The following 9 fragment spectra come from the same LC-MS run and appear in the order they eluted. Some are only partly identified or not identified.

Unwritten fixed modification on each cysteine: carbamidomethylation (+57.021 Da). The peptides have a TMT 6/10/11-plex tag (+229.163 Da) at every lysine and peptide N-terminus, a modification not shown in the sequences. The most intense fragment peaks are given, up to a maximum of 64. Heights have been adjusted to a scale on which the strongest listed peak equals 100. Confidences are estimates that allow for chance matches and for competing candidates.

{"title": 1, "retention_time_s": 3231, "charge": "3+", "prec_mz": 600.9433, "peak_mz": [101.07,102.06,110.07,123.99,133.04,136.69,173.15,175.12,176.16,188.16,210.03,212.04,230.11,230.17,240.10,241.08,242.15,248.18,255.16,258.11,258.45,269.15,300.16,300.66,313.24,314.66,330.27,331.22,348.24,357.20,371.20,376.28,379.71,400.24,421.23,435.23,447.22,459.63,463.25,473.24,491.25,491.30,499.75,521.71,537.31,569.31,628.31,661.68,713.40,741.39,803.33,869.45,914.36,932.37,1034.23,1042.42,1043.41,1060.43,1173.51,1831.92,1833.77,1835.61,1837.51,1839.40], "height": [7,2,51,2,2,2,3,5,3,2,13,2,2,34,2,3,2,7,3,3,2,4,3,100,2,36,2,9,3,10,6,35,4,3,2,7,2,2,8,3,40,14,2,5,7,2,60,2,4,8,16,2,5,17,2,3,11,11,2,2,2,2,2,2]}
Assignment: no confident match
Neutral mass: 1799.808 Da

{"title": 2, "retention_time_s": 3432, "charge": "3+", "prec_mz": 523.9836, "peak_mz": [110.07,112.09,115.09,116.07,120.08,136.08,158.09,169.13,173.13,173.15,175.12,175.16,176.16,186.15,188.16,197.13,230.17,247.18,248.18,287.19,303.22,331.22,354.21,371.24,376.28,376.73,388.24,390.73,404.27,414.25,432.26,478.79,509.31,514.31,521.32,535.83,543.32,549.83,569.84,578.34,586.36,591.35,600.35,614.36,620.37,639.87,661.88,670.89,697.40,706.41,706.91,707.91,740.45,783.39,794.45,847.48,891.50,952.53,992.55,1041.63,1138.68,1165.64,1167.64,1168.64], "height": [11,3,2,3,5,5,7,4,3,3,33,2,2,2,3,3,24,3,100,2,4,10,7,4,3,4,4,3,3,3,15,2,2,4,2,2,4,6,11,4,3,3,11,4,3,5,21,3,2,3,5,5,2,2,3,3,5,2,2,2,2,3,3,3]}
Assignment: TTLRFHLTPVR (40%) or something else (60%)
Neutral mass: 1568.929 Da
Interpreted peaks: 110.07 immonium H; 112.09 immonium R-NH3; 120.08 immonium F; 158.09 y1-NH3; 175.12 y1; 230.17 whole tag; 303.22 a1; 331.22 b1; 354.21 y3-NH3; 371.24 y3; 404.27 a2; 414.25 b2-H2O; 432.26 b2; 549.83 b7^2; 569.84 y9^2; 591.35 b8-H2O^2; 600.35 b8^2; 620.37 y10^2; 1138.68 y9

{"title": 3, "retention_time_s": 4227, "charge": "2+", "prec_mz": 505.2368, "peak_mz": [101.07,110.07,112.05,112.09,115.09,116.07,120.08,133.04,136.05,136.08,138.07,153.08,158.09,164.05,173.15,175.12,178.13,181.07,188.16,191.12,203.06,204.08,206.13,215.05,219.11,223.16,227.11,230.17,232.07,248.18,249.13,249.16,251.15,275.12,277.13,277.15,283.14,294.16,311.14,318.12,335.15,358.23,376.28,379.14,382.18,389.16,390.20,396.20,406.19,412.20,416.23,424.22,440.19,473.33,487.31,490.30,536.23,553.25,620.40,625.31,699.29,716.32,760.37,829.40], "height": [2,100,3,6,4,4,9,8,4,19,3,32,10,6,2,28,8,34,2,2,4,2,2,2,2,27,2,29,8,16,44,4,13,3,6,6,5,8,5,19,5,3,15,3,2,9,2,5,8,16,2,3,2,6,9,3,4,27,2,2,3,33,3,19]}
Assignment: no confident match
Neutral mass: 1008.459 Da

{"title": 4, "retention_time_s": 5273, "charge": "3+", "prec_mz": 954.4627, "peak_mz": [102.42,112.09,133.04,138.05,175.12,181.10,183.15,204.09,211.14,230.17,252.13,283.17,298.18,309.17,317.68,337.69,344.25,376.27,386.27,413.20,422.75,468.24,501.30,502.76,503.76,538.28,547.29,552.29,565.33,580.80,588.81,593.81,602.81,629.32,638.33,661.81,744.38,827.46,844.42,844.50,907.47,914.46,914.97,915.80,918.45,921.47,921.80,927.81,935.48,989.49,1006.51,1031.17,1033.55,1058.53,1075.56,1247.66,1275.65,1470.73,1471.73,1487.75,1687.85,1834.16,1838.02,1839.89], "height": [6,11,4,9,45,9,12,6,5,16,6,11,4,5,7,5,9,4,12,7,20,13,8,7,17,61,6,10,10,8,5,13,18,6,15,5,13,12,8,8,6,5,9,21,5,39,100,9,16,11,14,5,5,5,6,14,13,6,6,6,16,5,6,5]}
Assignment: unassigned
Neutral mass: 2860.366 Da

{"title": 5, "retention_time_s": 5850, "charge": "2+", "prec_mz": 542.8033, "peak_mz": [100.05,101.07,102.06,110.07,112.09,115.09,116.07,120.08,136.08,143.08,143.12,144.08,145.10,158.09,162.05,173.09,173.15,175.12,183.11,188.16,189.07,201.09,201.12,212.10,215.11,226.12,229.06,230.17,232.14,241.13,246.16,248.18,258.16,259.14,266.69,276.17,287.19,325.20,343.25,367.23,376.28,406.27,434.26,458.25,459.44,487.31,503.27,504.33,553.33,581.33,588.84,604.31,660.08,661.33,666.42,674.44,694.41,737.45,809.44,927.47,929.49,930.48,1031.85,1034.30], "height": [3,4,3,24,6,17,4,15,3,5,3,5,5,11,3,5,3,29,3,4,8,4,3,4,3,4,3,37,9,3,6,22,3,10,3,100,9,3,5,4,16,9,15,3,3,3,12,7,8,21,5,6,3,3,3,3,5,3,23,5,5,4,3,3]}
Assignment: GFFIDTR (85%) or something else (15%)
Chemical formula: C48[13C]4H78N11[15N]O13 | Protein match: DIS3-like exonuclease 1 (Dis3l, Q8C0S1) | Neutral mass: 1083.592 Da
Interpreted peaks: 112.09 immonium R-NH3; 120.08 immonium F; 158.09 y1-NH3; 175.12 y1; 230.17 whole tag; 258.16 y2-H2O; 259.14 y2-NH3; 276.17 y2; 287.19 b1; 406.27 a2; 434.26 b2; 553.33 a3; 581.33 b3; 666.42 a4; 694.41 b4; 809.44 b5

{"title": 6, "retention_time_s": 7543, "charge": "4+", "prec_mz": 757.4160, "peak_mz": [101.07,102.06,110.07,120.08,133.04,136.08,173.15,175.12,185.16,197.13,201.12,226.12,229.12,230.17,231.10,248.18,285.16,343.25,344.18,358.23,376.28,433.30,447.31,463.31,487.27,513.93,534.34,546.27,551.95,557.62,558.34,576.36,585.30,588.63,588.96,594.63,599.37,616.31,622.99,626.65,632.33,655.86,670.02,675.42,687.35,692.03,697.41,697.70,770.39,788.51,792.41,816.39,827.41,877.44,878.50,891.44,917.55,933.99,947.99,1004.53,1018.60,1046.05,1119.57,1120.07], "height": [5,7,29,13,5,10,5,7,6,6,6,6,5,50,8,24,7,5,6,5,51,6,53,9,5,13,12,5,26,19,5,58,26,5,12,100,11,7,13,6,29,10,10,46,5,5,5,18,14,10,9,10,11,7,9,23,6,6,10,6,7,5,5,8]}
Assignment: none found
Neutral mass: 3025.635 Da

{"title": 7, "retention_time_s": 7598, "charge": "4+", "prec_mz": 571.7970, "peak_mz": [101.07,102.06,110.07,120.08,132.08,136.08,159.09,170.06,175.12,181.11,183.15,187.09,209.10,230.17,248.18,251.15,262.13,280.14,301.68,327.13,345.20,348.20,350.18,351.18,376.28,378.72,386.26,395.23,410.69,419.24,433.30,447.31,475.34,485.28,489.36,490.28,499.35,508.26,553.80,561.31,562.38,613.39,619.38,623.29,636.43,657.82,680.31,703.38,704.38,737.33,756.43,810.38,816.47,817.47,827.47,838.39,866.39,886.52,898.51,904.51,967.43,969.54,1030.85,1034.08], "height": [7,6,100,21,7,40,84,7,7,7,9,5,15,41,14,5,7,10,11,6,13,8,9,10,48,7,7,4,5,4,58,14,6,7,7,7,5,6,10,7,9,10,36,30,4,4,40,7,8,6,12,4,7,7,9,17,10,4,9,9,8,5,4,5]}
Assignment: no confident match
Neutral mass: 2283.159 Da

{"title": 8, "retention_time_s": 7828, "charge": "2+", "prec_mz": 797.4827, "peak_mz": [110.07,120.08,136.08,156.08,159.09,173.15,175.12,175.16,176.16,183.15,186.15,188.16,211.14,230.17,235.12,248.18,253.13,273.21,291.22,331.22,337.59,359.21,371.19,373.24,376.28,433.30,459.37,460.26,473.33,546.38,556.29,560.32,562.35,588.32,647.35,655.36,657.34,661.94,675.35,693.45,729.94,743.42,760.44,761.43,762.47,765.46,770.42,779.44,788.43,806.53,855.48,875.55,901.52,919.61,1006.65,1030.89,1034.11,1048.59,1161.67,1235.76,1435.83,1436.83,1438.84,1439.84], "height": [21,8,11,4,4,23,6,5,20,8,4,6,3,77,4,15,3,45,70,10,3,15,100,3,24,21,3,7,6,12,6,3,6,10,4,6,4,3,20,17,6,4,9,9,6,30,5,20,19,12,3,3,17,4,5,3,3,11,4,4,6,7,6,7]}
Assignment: EM(+15.99)KNAIGK (55%) or something else (45%)
Neutral mass: 1592.951 Da
Interpreted peaks: 230.17 whole tag; 331.22 a1; 359.21 b1; 376.28 y1; 433.30 y2; 546.38 y3; 1048.59 b5; 1161.67 b6; 1235.76 y7

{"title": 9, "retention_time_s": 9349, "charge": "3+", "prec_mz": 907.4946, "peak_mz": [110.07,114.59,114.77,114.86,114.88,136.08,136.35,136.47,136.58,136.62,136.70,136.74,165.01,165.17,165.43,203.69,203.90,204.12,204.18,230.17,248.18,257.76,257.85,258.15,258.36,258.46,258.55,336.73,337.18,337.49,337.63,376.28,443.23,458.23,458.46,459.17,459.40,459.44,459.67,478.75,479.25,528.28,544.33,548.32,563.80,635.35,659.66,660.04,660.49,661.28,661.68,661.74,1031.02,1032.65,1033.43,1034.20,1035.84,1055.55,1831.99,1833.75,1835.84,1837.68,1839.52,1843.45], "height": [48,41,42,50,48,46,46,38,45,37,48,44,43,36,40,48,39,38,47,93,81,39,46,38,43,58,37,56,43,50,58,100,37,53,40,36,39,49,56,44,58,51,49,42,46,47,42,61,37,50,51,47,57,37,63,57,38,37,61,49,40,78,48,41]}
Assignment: not identified
Neutral mass: 2719.462 Da

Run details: The sample is from Mus musculus. The sample: material: primary lung fibroblasts; tmt channels: control, hypoosmotic, hyperosmotic, low temperature, high temperature (duplicates) mixed in one run. Peptides were produced with trypsin as the protease. Acquired on Q Exactive with HCD.